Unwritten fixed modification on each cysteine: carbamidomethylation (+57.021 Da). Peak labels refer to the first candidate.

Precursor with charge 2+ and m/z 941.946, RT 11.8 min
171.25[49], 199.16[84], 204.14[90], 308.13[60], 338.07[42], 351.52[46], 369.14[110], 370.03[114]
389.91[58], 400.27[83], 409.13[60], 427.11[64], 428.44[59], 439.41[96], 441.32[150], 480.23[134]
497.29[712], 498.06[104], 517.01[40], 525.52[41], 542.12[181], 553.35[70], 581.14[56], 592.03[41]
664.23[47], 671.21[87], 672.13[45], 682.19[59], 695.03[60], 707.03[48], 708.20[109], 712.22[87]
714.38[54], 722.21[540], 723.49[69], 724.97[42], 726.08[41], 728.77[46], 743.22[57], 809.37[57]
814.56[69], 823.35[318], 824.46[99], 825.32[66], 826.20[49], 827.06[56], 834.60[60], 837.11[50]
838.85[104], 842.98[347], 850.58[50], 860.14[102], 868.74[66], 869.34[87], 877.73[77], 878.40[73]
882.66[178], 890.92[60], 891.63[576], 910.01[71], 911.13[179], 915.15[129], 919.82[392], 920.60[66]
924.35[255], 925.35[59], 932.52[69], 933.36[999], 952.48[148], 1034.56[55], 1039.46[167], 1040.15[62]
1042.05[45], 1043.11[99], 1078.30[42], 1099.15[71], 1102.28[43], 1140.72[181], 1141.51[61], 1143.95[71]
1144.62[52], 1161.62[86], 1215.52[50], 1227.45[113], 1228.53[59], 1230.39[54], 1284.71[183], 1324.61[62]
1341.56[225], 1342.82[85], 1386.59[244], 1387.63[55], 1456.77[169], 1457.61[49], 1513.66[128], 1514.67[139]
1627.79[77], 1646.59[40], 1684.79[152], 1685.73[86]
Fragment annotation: a2 (171.25), b2 (199.16), b4 (370.03), y3 (400.27), b5-H2O (409.13), b5 (427.11), y4-NH3 (480.23), y4 (497.29), b6 (542.12), b7-H2O (581.14), y13++ (671.21), y6 (722.21), y14++ (728.77), b9 (743.22), y16++ (814.56), y7 (823.35), y7 iso1 (824.46), y17++ (842.98), y18++ (891.63), p-H2O++ (933.36), y8 (952.48), y9 (1039.46), y10 (1140.72), b13 (1161.62), y11 (1227.45), y11 iso1 (1228.53), y12 (1284.71), y13-NH3 (1324.61), y13 (1341.56), b15 (1386.59), b15 iso1 (1387.63), y14 (1456.77), y14 iso1 (1457.61), y15 (1513.66), y15 iso1 (1514.67), y16 (1627.79), y17 (1684.79), y17 iso1 (1685.73)
Proposed sequence: TPGNGDGGSTSETPQPPRK
How sure: secure, 99%
Modifications: none
Elemental formula: C76H123N25O31
Theoretical neutral mass: 1881.8817 Da
Matched intensity: 59%
Bond coverage: 15 of 18
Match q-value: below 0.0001
Protein: Mortality factor 4-like protein 1 (MORF4L1, Q9UBU8)
Location: 156-174
Taxon: Homo sapiens

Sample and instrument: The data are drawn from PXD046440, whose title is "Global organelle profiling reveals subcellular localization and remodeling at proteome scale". The study covers Homo sapiens and Human coronavirus OC43. Sample details: strain: HEK293; material: cells. Proteolysis: trypsin. MS2 spectra: HCD, acquired on Orbitrap Fusion Lumos. MS2 resolution: low (0.5 m/z tolerance).